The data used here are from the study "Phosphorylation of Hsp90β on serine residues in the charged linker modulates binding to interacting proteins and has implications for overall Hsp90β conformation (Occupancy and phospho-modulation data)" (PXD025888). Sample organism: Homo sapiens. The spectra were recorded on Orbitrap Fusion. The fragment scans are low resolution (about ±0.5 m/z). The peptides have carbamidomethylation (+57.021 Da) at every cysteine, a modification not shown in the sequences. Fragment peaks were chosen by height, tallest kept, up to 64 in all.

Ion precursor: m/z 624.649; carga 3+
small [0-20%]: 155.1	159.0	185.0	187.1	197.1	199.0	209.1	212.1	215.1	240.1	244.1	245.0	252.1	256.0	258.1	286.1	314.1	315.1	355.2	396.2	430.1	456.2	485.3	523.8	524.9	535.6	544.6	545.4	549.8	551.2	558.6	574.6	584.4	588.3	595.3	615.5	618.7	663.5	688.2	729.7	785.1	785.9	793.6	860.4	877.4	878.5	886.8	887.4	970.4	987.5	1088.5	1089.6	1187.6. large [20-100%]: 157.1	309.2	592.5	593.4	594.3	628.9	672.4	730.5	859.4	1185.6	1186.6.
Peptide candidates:
#1 VGEQDSAPTQEK(+8)PTSPGK(+8): 99%
Modifications: a heavy SILAC label on K12 and a heavy SILAC label on K18; Calculated monoisotopic mass: 1870.9243 Da; Matched intensity: 58%; Organism: Homo sapiens; Residues the ladder does not order: Q4-D5, E11-K12
Interpreted peaks: 155.1 y1; 212.1 y2; 309.2 y3; 396.2 y4; 594.3 y6; 859.4 y8; 987.5 y9; 1088.5 y10; 1185.6 y11; 593.4 y11^2; 628.9 y12^2; 672.4 y13^2; 886.8 y17^2; 157.1 b2; 286.1 b3; 688.2 b13^2; 485.3 y9-H2O^2; 584.4 y11-H2O^2; 258.1 a3; 588.3 a6; 729.7 y14^2 or b14-H2O^2; 618.7 precursor-H2O^3; 595.3 y6+i; 860.4 y8+i; 1089.6 y10+i; 1186.6 y11+i